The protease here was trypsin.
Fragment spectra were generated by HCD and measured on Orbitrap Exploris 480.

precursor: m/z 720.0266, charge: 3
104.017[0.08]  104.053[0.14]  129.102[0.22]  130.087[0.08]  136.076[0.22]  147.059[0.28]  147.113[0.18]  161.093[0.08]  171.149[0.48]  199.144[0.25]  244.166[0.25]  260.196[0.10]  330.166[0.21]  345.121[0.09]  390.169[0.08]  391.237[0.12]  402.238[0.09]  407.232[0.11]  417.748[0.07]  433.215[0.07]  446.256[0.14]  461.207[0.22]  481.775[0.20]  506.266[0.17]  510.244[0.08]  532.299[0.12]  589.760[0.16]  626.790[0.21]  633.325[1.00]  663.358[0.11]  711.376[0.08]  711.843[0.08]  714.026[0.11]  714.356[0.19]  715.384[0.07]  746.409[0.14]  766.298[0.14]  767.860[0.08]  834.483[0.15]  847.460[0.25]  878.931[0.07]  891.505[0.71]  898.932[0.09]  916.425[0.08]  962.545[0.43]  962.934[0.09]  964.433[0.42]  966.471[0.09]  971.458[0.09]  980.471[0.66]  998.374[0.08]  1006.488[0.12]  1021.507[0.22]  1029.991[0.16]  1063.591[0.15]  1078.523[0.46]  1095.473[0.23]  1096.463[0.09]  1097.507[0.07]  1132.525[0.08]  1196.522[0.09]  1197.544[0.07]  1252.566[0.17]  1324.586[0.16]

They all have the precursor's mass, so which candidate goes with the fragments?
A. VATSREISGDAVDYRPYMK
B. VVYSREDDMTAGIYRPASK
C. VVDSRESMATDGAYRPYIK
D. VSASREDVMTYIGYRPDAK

Option B: VVYSREDDMTAGIYRPASK.

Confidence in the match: firm
Interpreted peaks: 147.11 y1, 402.24 y4, 834.48 y7, 417.75 y7^2, 891.51 y8, 446.26 y8^2, 962.55 y9, 481.78 y9^2, 1063.59 y10, 532.30 y10^2, 898.93 y16^2, 980.47 y17^2, 1029.99 y18^2, 199.14 b2, 964.43 b8, 1095.47 b9, 1196.52 b10, 1324.59 b12, 878.93 b15^2, 1006.49 b18^2, 129.10 y1-H2O, 130.09 y1-NH3, 971.46 y17-H2O^2, 589.76 b10-H2O^2, 171.15 a2, 714.03 p-H2O^3, 714.36 p-NH3^3, 104.05 imm(M), 136.08 imm(Y)